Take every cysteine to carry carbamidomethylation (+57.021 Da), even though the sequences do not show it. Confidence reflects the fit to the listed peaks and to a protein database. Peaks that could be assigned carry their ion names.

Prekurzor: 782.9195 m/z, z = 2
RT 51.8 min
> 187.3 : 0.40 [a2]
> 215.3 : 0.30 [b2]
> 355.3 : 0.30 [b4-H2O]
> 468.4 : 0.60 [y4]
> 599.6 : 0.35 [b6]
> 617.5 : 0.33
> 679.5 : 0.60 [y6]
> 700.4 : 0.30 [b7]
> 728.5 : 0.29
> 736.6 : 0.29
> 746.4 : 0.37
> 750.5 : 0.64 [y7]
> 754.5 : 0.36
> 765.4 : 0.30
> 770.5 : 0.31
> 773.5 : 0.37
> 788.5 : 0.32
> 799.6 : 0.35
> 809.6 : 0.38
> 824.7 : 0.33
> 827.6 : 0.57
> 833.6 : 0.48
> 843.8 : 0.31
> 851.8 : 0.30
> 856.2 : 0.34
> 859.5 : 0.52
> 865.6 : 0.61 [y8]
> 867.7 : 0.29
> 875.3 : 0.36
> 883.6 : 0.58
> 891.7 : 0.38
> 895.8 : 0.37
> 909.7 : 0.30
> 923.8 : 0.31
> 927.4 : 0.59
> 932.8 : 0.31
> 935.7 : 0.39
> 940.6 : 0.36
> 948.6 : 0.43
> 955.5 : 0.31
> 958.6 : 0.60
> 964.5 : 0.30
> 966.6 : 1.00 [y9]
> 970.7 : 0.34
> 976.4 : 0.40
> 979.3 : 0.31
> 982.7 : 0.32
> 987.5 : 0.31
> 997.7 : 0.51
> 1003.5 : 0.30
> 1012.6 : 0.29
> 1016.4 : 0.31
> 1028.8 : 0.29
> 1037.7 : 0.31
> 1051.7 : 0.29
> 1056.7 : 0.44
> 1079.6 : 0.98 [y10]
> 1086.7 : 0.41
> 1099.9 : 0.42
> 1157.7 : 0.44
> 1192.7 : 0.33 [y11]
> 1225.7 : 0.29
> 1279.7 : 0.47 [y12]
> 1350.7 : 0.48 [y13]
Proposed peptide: TIASLLTDAPNPHSK
Chance of being right: 99%
Modifications: none | Chemical formula: C68H113N19O23 | Theoretical neutral mass: 1563.8257 Da | Intensity explained: 29% | Backbone bonds with an ion: 9 of 14 | Protein match: Synaptopodin 2-like protein (SYNPO2L, A0A6J0TH30) | Protein's organism: Pogona vitticeps | Observed mass: 1563.824 Da | Order taken from the database: T1-I2, P10-N11, P12-K15

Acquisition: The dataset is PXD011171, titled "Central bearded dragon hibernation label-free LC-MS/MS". Source species: Pogona vitticeps. Tissue homogenized in RIPA buffer with protease inhibitors, trypsin digestion, nanoLC C18 60 min gradient, Orbitrap Fusion Lumos positive DDA, HCD with ion-trap MS2, label-free quantification, Mascot search. Digestion of the proteins employed trypsin. The mass spectrometer used for acquisition was Orbitrap Fusion Lumos. Low-resolution MS/MS; allow 0.5 m/z on fragment masses.